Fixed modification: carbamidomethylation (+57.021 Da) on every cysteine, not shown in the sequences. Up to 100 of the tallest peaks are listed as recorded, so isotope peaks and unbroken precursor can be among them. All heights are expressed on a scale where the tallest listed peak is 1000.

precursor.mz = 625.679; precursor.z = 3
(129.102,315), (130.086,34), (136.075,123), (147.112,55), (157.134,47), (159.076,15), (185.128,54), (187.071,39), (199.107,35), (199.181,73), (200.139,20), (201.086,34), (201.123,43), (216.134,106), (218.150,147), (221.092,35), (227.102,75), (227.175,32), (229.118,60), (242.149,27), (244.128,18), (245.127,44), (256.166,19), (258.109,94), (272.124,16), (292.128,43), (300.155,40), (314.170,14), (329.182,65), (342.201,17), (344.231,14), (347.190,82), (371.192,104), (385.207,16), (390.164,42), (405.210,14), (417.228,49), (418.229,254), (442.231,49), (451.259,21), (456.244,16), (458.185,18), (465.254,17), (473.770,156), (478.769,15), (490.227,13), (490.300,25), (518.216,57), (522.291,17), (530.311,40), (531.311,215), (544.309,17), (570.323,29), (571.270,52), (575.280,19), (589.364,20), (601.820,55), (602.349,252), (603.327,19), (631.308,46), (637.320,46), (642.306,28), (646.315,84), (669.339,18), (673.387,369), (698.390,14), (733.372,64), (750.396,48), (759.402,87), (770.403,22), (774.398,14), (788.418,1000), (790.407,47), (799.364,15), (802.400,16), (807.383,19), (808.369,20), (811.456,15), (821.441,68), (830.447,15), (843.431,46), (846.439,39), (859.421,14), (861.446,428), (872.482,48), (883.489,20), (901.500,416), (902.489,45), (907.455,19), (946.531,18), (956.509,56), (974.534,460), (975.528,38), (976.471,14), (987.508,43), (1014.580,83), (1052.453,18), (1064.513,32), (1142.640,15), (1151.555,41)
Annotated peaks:
147.112	y1+ +K
218.150	y2+ +A
347.190	y3+ +E
418.229	y4+ +A
531.311	y5+ +I
602.349	y6+ +A
673.387	y7+ +A
788.418	y8+ +D
901.500	y9+ +L
1014.580	y10+ +L
1142.640	y12+ +GA
830.447	y16++
216.134	b2+ +SK
344.231	b3+ +K
570.323	b5+ +PE
790.407	b7+ +YG
861.446	b8+ +A
974.534	b9+ +L
544.309	b10++ +L
601.820	b11++ +D
129.102	y1-H2O+
130.086	y1-NH3+
200.139	y2-H2O+
201.123	y2-NH3+
329.182	y3-H2O+
770.403	y8-H2O+
883.489	y9-H2O+
821.441	y16-H2O++
199.107	b2-NH3+
843.431	b8-H2O+
956.509	b9-H2O+
478.769	b9-H2O++
946.531	a9+
157.134	int(AL-CO)
159.076	int(DA-CO)
185.128	int(AL)
187.071	int(DA)
199.181	int(LL-CO)
201.086	int(AE)
221.092	int(YG)
227.102	int(PE)
227.175	int(LL)
229.118	int(LD)
242.149	int(GAL)
256.166	int(AAI)
258.109	int(DAA)
272.124	int(AEA)
292.128	int(YGA)
300.155	int(LDA)
314.170	int(IAE)
342.201	int(LLD)
371.192	int(LDAA)
385.207	int(AIAE)
390.164	int(PEY)
405.210	int(YGAL)
631.308	int(PEYGAL)
136.075	Imm-Y
ID: SKKPEYGALLDAAIAEAK (confident, 99%)
Modified residues: none
Monoisotopic mass: 1874.0149 Da
Cleavages seen: 15 of 17
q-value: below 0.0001
Source protein: Transaldolase (SMACR_05032, A0A8S9A325)
Residues: 44-61
Organism: Sordaria macrospora
Residues the ladder does not order: S1-K2, P4-E5

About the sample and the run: Derived from Sordaria macrospora. The sample: strain: R19027 (wild type); genotype: wild type; genome: PRJNA391581; material: mycelium; time: 7 days; medium: BMM liquid medium; method: trypsin digestion, pH 8. The digestion used trypsin.